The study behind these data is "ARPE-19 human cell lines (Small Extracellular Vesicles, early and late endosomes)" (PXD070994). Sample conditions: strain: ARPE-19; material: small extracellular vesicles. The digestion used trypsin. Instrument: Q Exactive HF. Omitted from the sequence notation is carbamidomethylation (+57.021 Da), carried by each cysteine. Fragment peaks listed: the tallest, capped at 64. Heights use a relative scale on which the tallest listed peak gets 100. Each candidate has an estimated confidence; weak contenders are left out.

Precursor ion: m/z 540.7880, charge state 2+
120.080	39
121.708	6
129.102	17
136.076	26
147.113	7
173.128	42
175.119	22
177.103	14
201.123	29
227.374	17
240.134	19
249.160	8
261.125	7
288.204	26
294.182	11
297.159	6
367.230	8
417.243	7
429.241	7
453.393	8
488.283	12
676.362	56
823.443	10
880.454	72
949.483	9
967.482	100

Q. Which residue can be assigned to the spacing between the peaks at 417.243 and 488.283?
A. The peaks are 71.040 apart, matching alanine (A) with residue mass 71.037.

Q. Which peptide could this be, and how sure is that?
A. ISGFSTAEIR
Assignment confidence: firm, 99%
Alternative assignments: n/a

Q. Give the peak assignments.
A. 120.080 imm F, 173.128 a2, 175.119 y1, 201.123 b2, 240.134 b3-H2O, 288.204 y2, 417.243 y3, 488.283 y4, 676.362 y6, 823.443 y7, 880.454 y8, 949.483 y9-H2O, 967.482 y9

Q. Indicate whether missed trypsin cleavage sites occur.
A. No site was missed.

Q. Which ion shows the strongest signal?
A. m/z 967.482 represents y9, namely the last 9 residues (SGFSTAEIR), charge 1+.

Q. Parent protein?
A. Intraflagellar transport protein 81 homolog (IFT81, Q8WYA0), residues 163 to 172.

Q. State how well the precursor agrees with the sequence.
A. That is an error of +0.3 ppm, since the calculated m/z is 540.7878.